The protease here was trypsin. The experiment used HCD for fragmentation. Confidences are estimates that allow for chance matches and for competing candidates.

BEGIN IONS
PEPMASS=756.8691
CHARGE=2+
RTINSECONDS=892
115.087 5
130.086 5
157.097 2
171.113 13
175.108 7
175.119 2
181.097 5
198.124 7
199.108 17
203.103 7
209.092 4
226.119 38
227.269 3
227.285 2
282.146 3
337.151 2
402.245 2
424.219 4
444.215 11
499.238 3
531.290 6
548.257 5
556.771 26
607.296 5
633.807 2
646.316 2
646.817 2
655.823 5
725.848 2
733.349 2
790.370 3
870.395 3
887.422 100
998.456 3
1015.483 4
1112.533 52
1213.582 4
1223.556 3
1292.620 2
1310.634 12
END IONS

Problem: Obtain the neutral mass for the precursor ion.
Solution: The neutral mass is 1511.724 Da, from (m/z − 1.00728) × 2.

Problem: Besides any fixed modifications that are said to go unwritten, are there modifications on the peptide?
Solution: No, nothing to report.

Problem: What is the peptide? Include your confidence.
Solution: TTPTPQPGSDEINR
Reliability: firm

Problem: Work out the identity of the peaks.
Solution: 175.119 (y1) | 402.245 (y3) | 531.290 (y4) | 646.316 (y5) | 733.349 (y6) | 790.370 (y7) | 887.422 (y8) | 444.215 (y8++) | 1015.483 (y9) | 1112.533 (y10) | 556.771 (y10++) | 1213.582 (y11) | 607.296 (y11++) | 1310.634 (y12) | 655.823 (y12++) | 203.103 (b2) | 870.395 (y8-NH3) | 998.456 (y9-NH3) | 499.238 (y9-H2O++) | 548.257 (y10-NH3++) | 1292.620 (y12-H2O) | 646.817 (y12-H2O++) | 282.146 (b3-H2O) | 175.108 (a2) | 171.113 (internal TP-CO) | 181.097 (internal TP-H2O) | 198.124 (internal PQ-CO) | 199.108 (internal TP) | 226.119 (internal PQ) | 424.219 (internal PTPQ)

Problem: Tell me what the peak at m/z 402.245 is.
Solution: You are looking at y3 at m/z 402.245, which corresponds to the last 3 residues (INR), charge 1+.

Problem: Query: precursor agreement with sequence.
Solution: Calculation gives m/z 756.8681, hence an error of +1.4 ppm.

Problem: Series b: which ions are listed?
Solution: b2.